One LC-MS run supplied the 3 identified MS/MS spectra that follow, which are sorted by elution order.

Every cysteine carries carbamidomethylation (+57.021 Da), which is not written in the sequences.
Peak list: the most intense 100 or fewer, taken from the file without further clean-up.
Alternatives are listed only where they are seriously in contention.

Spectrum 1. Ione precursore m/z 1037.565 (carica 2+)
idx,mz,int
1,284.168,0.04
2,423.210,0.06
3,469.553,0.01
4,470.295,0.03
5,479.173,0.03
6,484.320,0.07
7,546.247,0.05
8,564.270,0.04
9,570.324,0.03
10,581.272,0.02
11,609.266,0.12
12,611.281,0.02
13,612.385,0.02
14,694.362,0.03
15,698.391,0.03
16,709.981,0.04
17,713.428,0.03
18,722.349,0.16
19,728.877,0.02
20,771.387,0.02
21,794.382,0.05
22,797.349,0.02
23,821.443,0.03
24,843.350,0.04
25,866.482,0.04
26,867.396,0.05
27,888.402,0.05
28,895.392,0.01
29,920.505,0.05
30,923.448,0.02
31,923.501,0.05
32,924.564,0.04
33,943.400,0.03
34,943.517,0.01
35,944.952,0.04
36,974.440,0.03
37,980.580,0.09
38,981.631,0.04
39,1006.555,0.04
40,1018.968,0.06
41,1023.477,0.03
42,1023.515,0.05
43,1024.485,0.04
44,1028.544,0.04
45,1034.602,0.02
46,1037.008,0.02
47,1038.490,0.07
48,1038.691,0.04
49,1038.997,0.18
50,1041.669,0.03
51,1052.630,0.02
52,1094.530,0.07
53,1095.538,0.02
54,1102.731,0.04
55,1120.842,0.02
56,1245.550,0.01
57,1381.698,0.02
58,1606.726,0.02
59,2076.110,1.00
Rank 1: IDGGEHLAMVAGPLTGAPLVR [strong, 90%]
Peak annotations: y4 (484.320), b6 (609.266), y6 (612.385), y7 (713.428), b7 (722.349), y17 2+ (866.482), y19 2+ (923.501), y10 (980.580), b10 (1023.477), parent-H2O 2+ (1028.544), y11-NH3 (1034.602), b11 (1094.530), b11 isotope (1095.538)

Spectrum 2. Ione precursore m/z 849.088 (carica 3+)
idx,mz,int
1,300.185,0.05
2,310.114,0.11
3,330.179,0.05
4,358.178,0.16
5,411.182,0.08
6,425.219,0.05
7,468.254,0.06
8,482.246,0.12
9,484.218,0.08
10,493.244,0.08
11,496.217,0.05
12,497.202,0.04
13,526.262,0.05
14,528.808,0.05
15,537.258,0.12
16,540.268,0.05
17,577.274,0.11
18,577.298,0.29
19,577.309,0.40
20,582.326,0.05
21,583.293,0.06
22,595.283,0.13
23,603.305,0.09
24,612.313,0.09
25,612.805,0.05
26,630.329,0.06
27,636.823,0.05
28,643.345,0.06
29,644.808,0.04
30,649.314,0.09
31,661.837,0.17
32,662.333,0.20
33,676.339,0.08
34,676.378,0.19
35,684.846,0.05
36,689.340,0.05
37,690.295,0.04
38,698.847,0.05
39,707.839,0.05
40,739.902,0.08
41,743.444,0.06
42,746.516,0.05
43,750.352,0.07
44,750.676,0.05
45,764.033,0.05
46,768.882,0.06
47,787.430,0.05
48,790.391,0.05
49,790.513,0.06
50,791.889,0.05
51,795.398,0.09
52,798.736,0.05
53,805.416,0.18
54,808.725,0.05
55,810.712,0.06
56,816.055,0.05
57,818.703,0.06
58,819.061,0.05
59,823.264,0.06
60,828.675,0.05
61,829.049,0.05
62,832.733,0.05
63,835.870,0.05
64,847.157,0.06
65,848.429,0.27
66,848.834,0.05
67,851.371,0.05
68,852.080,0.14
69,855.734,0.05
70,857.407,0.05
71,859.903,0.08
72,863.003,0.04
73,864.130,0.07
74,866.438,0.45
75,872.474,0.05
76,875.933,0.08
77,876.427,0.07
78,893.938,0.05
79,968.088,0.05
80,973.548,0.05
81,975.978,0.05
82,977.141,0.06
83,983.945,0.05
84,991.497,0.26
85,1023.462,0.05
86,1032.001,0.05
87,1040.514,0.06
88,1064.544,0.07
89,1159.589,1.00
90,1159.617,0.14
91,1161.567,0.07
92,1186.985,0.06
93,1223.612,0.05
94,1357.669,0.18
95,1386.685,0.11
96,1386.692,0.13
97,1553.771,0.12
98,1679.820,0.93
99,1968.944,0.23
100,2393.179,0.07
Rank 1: GHDVSVVTAPPYYPAWEVPAAYR [very strong, 99%]
Peak annotations: b3 (310.114), y6-NH3 2+ (330.179), int(PPY) (358.178), b10 2+ (482.246), int(PAWE) (484.218), b5 (496.217), b6-H2O (577.274), y5 (577.309), b6 (595.283), b12-H2O 2+ (603.305), b12 2+ (612.313), y11 2+ (661.837), y11 2+ isotope (662.333), b7-H2O (676.339), y6 (676.378), b15-H2O 2+ (768.882), y13 2+ (791.889), b8 (795.398), y7 (805.416), b9 (866.438), y15 2+ (875.933), y15 2+ isotope (876.427), y17 2+ (975.978), y8 (991.497), y10 (1159.589), b12 (1223.612), b13 (1386.685), y14 (1679.820), b18 (1968.944)

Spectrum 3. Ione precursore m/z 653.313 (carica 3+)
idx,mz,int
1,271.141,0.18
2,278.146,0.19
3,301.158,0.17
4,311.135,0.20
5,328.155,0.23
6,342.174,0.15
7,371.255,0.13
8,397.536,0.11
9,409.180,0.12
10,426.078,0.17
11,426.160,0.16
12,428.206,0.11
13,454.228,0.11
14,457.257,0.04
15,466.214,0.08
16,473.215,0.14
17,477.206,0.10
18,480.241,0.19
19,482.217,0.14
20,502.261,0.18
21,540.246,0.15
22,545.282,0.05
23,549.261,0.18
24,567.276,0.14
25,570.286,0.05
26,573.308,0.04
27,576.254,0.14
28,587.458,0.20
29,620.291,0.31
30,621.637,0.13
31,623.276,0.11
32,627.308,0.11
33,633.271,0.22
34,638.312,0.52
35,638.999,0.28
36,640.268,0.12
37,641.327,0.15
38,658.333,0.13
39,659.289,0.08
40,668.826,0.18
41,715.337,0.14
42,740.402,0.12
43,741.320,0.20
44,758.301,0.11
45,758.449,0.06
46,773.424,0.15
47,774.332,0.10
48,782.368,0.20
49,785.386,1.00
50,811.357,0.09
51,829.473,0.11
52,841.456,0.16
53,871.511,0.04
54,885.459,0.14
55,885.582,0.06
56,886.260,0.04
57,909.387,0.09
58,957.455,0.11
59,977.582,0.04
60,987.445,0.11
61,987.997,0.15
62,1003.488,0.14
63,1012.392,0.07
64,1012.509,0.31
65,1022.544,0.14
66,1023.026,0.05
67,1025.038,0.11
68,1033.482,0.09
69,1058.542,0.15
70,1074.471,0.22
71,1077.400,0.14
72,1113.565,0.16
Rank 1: DIAQAAGMSTGAVFASFADK [very strong, 99%]
Peak annotations: int(AQA) (271.141), int(AQAA) (342.174), b4 (428.206), y4 (480.241), b5-NH3 (482.217), y5-H2O (549.261), y5 (567.276), b6 (570.286), y6-H2O (620.291), b7 (627.308), y6 (638.312), b8-NH3 (741.320), y7 (785.386), y10 (1012.509), b12 (1074.471), y11 (1113.565)

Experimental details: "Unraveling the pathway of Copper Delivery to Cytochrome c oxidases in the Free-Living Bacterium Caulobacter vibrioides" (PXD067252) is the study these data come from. Taxon: Caulobacter vibrioides NA1000. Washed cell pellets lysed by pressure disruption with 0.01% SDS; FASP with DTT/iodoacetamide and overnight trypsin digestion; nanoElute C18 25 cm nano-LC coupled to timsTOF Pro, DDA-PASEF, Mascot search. Recorded for this sample: strain: NA1000; material: whole cells. The digestion used trypsin. The data come from timsTOF Pro.